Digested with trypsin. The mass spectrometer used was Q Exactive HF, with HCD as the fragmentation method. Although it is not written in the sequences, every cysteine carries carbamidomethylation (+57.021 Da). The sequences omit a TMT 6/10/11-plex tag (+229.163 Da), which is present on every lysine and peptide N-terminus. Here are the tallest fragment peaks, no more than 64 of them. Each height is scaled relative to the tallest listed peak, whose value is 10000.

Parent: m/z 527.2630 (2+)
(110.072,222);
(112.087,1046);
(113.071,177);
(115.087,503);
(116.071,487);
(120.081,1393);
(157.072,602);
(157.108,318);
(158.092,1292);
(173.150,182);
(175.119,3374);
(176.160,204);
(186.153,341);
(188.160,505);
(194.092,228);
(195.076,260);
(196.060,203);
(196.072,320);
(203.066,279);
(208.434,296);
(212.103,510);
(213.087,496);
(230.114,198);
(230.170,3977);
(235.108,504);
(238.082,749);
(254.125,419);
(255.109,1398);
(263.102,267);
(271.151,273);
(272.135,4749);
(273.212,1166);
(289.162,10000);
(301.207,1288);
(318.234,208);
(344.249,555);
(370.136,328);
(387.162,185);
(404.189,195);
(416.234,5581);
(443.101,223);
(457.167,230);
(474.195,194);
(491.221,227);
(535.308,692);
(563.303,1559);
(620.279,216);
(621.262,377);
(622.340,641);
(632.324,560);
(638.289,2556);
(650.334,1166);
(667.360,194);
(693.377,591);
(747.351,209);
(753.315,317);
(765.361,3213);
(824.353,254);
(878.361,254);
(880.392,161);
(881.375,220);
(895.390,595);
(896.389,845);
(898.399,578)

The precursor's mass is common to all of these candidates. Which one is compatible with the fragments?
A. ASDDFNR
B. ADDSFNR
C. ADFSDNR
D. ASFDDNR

Answer: C

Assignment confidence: very high
Assignments: immonium R-NH3 = 112.09 | immonium F = 120.08 | y1-H2O = 157.11 | y1-NH3 = 158.09 | y1 = 175.12 | int. SD = 203.07 | tag ion = 230.17 | int. FS = 235.11 | int. DF = 263.10 | y2-H2O = 271.15 | y2-NH3 = 272.14 | a1 = 273.21 | y2 = 289.16 | b1 = 301.21 | y3-NH3 = 387.16 | y3 = 404.19 | b2 = 416.23 | y4-NH3 = 474.20 | y4 = 491.22 | a3 = 535.31 | b3 = 563.30 | y5-H2O = 620.28 | y5-NH3 = 621.26 | a4 = 622.34 | b4-H2O = 632.32 | y5 = 638.29 | b4 = 650.33 | b5-H2O = 747.35 | y6 = 753.32 | b5 = 765.36